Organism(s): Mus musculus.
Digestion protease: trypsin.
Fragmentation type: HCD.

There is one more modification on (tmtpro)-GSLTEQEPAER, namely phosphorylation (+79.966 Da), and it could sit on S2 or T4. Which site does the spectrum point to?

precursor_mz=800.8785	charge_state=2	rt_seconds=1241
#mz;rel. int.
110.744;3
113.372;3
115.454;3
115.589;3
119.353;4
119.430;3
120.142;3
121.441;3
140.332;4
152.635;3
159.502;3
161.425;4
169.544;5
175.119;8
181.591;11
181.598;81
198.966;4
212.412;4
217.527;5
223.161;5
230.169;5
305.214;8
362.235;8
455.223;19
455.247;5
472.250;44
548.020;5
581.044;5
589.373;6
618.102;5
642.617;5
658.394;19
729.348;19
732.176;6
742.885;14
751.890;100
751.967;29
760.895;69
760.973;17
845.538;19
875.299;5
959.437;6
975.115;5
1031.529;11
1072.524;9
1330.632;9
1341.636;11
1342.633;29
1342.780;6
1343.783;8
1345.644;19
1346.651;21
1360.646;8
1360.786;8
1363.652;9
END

Modification site S2, peptide (tmtpro)-GS(ph)LTEQEPAER. Looking at y8 at 959.437 and y9 at 1072.524, the match is with S2, not with T4.

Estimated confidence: 98%
Matched peaks:
y1 175.119
y4 472.250
y6 729.348
y8 959.437
y9 1072.524
b1 362.235
y4-NH3 455.223
b7-H3PO4 1031.529
parent-H3PO4²⁺ 751.890
whole tag 305.214